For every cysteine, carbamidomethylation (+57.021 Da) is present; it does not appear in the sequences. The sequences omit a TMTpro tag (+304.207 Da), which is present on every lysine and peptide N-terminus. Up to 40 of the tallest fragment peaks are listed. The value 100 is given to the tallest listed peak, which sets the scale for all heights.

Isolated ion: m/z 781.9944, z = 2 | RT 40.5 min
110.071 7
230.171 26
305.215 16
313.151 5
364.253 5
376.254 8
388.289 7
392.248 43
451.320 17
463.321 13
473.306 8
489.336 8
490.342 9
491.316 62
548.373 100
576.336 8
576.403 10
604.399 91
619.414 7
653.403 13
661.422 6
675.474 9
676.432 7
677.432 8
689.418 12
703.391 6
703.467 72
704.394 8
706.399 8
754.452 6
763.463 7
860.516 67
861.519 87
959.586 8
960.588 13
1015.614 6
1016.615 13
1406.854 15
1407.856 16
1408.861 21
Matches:
1. SVIVPSGAPK	99%
Share of listed intensity explained: 65%; Bond coverage: 9 of 9; Protein: Eukaryotic peptide chain release factor GTP-binding subunit ERF3B (GSPT2, Q8IYD1); Residues: 191-200; Species: Homo sapiens; Order not fixed by the main ion series: none
Explained peaks:
110.071 7 unknown
230.171 26 unknown
305.215 16 whole tag
313.151 5 internal-PSGA
364.253 5 a1
376.254 8 unknown
388.289 7 unknown
392.248 43 b1
451.320 17 y1
463.321 13 a2
473.306 8 b2-H2O
489.336 8 unknown
490.342 9 unknown
491.316 62 b2
548.373 100 y2
576.336 8 unknown
576.403 10 a3
604.399 91 b3
619.414 7 y3
653.403 13 unknown
661.422 6 unknown
675.474 9 a4
676.432 7 y4
677.432 8 unknown
689.418 12 unknown
703.391 6 unknown
703.467 72 b4
704.394 8 unknown
706.399 8 unknown
754.452 6 unknown
763.463 7 y5
860.516 67 y6
861.519 87 unknown
959.586 8 y7
960.588 13 unknown
1015.614 6 b8
1016.615 13 unknown
1406.854 15 unknown
1407.856 16 unknown
1408.861 21 unknown

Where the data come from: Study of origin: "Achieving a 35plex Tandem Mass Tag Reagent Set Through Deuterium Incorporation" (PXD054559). The sample was sourced from Homo sapiens. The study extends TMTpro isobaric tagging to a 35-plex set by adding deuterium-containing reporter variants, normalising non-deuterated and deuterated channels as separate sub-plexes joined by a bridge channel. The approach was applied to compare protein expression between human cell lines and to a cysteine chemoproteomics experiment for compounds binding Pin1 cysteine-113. Sample details: material: cells. Proteolysis was carried out with trypsin. Which fragmentation method? HCD.